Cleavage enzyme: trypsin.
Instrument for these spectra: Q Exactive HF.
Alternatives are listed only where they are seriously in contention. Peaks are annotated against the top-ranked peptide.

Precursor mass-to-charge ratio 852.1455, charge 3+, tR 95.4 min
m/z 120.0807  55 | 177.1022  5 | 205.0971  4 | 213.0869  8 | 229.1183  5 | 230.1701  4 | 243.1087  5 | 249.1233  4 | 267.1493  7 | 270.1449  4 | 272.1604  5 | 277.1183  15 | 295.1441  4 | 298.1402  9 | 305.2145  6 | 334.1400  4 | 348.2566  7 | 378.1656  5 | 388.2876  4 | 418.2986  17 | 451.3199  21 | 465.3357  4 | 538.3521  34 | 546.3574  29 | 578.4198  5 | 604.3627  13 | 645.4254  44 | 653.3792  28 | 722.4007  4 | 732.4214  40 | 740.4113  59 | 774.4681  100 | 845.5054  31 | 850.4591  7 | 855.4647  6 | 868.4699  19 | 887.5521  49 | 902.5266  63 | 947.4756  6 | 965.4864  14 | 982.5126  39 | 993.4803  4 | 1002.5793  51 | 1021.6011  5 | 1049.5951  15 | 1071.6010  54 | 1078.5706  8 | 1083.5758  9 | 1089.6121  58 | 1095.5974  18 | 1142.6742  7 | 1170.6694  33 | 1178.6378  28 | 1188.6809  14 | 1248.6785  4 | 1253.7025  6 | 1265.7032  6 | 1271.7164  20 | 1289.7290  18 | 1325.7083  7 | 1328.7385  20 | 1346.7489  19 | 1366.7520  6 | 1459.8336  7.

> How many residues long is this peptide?
It contains 18 residues.

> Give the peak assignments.
y1 +K(tmtpro) 451.3199
y2 +S 538.3521
y3 +D 653.3792
y4 +S 740.4113
y5 +Q 868.4699
y6 +N 982.5126
y7 +L 1095.5974
y9 +GL 1265.7032
y10 +T 1366.7520
b1 +(tmtpro)-L 418.2986
b2 +Q 546.3574
b3 +V 645.4254
b4 +E 774.4681
b5 +L 887.5521
b6 +D 1002.5793
b7 +S 1089.6121
b8 +V 1188.6809
b9 +T 1289.7290
b10 +G 1346.7489
b11 +L 1459.8336
y4-H2O 722.4007
y5-H2O 850.4591
y6-NH3 965.4864
y7-NH3 1078.5706
y9-NH3 1248.6785
b7-H2O 1071.6010
b8-H2O 1170.6694
b9-H2O 1271.7164
b10-H2O 1328.7385
internal VE 229.1183
internal NQ 243.1087
internal TGL 272.1604
intact tag 305.2145

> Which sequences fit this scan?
{"(tmtpro)-LQVELDSVTGLLNQSDSK(tmtpro)": "99%"}

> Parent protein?
Myosin-9 (Myh9, Q62812), residues 1278 to 1295.

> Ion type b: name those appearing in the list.
b1, b2, b3, b4, b5, b6, b7, b8, b9, b10 and b11.

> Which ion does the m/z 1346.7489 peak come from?
mz=1346.7489; ion=b10; description=the first 10 residues (LQVELDSVTG), charge 1+